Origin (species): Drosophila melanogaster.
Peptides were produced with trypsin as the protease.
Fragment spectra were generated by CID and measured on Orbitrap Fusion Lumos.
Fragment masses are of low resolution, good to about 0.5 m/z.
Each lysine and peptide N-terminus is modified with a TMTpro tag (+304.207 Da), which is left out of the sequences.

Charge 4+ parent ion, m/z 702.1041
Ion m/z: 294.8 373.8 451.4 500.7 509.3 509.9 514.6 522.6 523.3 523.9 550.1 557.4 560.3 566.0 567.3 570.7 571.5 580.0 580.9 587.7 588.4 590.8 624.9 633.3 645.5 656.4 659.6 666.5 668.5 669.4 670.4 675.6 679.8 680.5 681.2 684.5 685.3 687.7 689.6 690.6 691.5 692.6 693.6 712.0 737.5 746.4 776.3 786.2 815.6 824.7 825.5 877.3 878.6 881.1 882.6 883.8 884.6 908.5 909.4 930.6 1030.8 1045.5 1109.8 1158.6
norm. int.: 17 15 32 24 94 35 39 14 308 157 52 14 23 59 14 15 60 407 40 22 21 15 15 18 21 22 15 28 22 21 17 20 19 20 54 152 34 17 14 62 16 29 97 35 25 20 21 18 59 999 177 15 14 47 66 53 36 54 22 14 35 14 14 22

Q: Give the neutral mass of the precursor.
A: With 1.00728 as the proton mass, (m/z − 1.00728) × 4 = 2804.387 Da.

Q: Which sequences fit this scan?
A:
1. SESEGNHLPQSSSSGAAETGHK 99%

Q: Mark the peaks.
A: 451.4 y1+ | 509.3 y7++ | 523.3 b7++ | 580.0 b8++ | 588.4 y2+ | 645.5 y3+ | 668.5 y11++ | 684.5 y18-H2O+++ | 712.0 y12++ | 737.5 b4+ | 824.7 y14++ | 881.1 y15++ | 908.5 b6+ | 909.4 b6+ 13C | 1030.8 b18++ | 1158.6 b8+

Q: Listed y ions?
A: y1, y2, y3, y7, y11, y12, y14 and y15.

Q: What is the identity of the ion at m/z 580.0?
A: m/z 580.0 is due to b8++, that is, the first 8 residues (SESEGNHL), charge 2+.